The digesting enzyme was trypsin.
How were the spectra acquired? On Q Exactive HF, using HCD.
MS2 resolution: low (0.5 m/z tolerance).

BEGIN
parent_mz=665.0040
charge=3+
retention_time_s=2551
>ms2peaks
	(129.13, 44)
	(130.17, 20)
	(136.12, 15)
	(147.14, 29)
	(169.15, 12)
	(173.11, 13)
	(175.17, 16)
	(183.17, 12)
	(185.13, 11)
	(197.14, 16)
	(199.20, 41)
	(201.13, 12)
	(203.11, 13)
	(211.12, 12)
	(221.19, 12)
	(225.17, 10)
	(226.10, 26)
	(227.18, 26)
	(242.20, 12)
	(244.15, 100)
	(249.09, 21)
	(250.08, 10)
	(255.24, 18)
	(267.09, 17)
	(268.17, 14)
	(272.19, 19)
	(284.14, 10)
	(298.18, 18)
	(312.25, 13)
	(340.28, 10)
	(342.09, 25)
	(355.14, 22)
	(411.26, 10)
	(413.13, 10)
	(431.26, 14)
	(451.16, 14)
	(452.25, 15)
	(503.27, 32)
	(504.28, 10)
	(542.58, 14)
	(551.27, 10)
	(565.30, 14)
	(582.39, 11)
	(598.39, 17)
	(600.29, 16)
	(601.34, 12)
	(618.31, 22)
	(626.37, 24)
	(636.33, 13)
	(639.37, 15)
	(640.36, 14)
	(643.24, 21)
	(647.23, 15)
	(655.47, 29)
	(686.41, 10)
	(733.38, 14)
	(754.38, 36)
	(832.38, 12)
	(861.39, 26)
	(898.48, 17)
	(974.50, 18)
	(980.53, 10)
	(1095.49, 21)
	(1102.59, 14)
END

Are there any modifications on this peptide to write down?
No, nothing to report.

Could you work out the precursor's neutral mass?
1991.990 Da, from (m/z − 1.00728) × 3.

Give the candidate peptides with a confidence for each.
1. DRPWAKPEDPSLLEDPK, 99%

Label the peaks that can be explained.
y1	147.14
y2	244.15
y5	601.34
y8	898.48
y15²⁺	861.39
b2	272.19
b3²⁺	185.13
b5	626.37
b6	754.38
b8	980.53
b9	1095.49
y1-H2O	129.13
y2-H2O	226.10